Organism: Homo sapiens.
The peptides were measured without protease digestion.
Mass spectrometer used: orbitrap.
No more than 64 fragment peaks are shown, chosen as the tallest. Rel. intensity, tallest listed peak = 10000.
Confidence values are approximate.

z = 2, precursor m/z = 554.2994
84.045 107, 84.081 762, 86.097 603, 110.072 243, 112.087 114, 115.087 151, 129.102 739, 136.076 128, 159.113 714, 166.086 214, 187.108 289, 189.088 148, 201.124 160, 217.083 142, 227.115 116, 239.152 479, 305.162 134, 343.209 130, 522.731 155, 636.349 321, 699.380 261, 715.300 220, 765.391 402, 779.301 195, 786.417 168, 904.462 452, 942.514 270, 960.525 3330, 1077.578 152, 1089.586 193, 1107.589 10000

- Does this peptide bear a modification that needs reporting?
  None to report.

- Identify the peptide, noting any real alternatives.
  SVRENRSLF
Est. probability: 99%

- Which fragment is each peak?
  166.086	y_1
636.349	y_5
765.391	y_6
187.108	b_2
343.209	b_3
942.514	b_8
904.462	y_7-NH3
159.113	a_2
1107.589	precursor
84.045	E-H2O immonium
86.097	L/I immonium
112.087	R-NH3 immonium

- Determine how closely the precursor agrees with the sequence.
  Using the theoretical m/z of 554.2989, one obtains an error of +0.9 ppm.

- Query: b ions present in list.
  b2, b3 and b8.

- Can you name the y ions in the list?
  y1, y5 and y6.

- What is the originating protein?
  Alpha-2-macroglobulin (A2M, Q7SIH1, Bos taurus), residues 66 to 74.